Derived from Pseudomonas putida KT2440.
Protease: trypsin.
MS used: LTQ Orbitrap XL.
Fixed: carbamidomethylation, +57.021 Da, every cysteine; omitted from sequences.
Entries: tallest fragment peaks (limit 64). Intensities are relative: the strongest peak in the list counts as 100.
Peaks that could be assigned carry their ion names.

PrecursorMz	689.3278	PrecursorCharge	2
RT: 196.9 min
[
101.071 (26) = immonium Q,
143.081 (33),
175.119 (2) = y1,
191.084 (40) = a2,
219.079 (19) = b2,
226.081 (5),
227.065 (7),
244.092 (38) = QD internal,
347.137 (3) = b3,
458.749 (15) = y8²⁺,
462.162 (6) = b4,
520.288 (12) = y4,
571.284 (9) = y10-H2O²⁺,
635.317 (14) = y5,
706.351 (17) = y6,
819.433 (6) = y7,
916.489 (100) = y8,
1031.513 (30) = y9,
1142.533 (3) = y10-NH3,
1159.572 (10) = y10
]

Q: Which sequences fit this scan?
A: {"SMQDPLADMLTR": "near certain, 99%"}

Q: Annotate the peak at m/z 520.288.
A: m/z 520.288 represents y4, namely the last 4 residues (MLTR), charge 1+.